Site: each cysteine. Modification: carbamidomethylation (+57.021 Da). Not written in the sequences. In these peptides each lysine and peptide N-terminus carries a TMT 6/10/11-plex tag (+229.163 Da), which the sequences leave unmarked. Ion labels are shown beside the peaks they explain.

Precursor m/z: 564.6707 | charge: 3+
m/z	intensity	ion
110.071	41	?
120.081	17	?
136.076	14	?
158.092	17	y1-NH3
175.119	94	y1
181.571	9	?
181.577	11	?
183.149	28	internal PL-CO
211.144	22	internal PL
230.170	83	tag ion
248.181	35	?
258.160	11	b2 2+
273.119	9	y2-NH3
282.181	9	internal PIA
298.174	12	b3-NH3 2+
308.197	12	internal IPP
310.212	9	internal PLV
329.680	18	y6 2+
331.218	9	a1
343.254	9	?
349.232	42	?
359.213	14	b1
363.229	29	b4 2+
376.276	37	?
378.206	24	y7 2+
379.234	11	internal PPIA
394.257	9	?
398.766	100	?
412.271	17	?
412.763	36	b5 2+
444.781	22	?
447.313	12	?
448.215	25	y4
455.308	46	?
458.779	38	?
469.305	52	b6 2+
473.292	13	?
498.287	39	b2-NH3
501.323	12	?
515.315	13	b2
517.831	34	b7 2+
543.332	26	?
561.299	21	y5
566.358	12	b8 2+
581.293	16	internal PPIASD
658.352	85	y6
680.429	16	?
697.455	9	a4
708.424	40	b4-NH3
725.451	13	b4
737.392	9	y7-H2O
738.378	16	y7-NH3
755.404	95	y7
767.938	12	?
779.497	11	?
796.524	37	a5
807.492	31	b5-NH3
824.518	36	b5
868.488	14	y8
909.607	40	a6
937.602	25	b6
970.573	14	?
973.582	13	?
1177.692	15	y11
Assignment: ERPLVIPPIASDR (99%)
Calculated mass: 1690.9933 Da
Mass error: -1.8 ppm
Explained intensity: 66%
Backbone bonds with an ion: 9 of 12
Protein match: Coiled-coil domain-containing protein 92 (Ccdc92, Q8VDN4)
Species: Mus musculus
Residues whose order the peaks leave open: P3-L4, A10-D12

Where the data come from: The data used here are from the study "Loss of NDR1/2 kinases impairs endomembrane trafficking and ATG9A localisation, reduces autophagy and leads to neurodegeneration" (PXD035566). The biological source of the sample is Mus musculus. Sample details: strain: C57BL/6J background; material: hippocampus; time: postnatal day 20; extract: total proteome (phospho-enrichment flow-through), high-pH reversed-phase fraction; tmt mix: 5 control and 5 Ndr1/2 double knockout hippocampi; fraction: high-pH fraction 4. Peptides were produced with trypsin as the protease. For these measurements the instrument was Orbitrap Eclipse and fragmentation was done by HCD.